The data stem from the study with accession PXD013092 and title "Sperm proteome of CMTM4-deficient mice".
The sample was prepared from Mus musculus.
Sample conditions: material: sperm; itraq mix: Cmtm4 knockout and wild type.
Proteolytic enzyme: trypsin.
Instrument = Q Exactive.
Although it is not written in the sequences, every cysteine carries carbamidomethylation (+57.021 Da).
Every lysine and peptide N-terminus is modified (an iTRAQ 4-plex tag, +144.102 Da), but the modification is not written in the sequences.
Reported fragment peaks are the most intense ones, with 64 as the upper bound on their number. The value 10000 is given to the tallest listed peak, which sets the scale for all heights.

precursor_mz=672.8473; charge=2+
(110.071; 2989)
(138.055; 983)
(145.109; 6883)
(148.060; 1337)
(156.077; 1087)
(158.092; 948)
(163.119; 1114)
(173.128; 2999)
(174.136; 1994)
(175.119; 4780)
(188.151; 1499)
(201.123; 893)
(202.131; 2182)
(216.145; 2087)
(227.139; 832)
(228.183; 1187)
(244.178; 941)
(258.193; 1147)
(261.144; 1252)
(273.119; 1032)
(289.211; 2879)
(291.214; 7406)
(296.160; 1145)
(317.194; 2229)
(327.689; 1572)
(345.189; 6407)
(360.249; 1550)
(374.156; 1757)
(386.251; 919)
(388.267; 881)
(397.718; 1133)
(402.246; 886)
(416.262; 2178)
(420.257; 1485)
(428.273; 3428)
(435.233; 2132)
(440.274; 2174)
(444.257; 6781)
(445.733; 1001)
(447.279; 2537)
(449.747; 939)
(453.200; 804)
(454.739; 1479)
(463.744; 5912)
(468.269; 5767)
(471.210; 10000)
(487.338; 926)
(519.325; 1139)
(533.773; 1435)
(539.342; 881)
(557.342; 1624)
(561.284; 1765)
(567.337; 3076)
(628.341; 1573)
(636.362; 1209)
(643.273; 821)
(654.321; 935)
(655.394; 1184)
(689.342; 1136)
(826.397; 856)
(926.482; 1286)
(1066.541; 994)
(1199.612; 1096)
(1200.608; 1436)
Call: VSHVSTGGGASLE (prob. 99%)
Molecular formula: C53[13C]3H93N16[15N]O21
Monoisotopic mass: 1343.6803 Da
Error: -0.2 ppm
Matched intensity: 31%
Backbone bonds with an ion: 7 of 12
Measured neutral mass: 1343.680 Da
Stretches of unproven order: S2-H3, S5-G8, A10-S11
Assigned peaks: {"y1 +E": 148.060, "y2 +L": 261.144, "b1 +V": 244.178, "b3 +SH": 468.269, "b4 +V": 567.337, "b8++": 435.233, "b9 +G": 926.482, "b9++": 463.744, "b5-H2O": 636.362, "b7-H2O++": 397.718, "b9-H2O++": 454.739, "b11-H2O": 1066.541, "b11-H2O++": 533.773, "a3": 440.274, "a4": 539.342, "internal-TGGG": 273.119, "H immonium": 110.071, "cleaved tag": 145.109}